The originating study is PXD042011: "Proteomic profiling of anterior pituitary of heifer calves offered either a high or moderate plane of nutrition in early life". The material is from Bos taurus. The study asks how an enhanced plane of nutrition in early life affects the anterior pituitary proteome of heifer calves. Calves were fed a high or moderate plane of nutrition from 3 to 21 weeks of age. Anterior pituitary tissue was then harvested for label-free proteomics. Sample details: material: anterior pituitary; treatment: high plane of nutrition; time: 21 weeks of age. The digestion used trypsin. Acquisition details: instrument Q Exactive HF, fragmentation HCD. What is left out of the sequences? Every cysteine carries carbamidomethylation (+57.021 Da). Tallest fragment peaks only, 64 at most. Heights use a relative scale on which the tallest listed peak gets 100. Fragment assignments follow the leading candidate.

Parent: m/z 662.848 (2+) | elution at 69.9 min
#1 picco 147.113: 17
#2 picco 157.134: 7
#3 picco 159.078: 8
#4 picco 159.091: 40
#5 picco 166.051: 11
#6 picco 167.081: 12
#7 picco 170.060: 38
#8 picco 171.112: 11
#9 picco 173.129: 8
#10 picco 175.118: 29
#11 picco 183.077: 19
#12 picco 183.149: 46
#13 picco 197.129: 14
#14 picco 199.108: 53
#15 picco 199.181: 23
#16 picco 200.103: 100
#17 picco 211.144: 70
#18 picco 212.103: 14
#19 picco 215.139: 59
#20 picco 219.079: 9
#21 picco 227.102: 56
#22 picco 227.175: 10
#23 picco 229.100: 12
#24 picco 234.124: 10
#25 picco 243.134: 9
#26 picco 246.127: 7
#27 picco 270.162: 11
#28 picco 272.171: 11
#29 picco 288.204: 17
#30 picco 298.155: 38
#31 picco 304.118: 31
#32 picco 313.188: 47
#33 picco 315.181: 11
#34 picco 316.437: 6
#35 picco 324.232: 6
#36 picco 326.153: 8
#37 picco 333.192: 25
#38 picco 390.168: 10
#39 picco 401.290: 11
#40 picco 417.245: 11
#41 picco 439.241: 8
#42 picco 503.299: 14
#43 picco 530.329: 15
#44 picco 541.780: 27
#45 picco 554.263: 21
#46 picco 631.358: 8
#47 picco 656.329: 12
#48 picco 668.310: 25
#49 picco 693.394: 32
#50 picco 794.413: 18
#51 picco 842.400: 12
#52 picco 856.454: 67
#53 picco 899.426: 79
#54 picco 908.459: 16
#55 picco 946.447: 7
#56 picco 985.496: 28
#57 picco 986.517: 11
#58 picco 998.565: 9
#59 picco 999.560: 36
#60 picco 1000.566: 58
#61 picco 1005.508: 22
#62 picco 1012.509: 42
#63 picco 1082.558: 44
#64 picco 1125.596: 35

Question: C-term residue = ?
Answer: R, arginine.

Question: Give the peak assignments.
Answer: 175.118 = y1, 288.204 = y2, 417.245 = y3, 842.400 = y6, 899.426 = y7, 1012.509 = y8, 1125.596 = y9, 200.103 = b2, 313.188 = b3, 908.459 = b8, 183.077 = b2-NH3

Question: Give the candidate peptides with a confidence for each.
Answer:
  AQLIGFYDEIR: 99%

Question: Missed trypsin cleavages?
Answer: No missed sites.

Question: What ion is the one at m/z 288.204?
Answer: Identity of m/z 288.204: y2 - the last 2 residues (IR), charge 1+.

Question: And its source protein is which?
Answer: Inter-alpha-trypsin inhibitor heavy chain H5 (ITIH5, A2VE29), residues 469 to 479.

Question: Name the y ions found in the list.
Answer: y1, y2, y3, y6, y7, y8 and y9.